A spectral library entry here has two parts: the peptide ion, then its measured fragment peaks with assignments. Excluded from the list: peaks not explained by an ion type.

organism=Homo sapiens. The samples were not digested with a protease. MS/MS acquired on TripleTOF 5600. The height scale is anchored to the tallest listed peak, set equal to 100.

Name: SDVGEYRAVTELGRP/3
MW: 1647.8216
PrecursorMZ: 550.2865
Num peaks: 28
136.073 4 immonium Y
175.068 4 a2
203.063 11 b2
302.141 4 b3
329.189 7 y3
341.159 2 b4-H2O
442.286 9 y4
488.202 2 b5
544.288 2 prec-H2O^3+
571.327 8 y5
660.834 1 b12^2+
665.365 2 y12-H2O^2+
672.369 17 y6
723.889 19 y13^2+
767.403 2 b14^2+
771.445 2 y7
781.416 5 y14^2+
842.478 3 y8
878.411 3 b8
949.484 3 a9
977.474 2 b9
981.575 2 y9-NH3
1161.653 22 y10
1207.543 2 b11
1290.714 10 y11
1347.726 100 y12
1446.803 49 y13
1561.784 3 y14
Assignment confidence: very high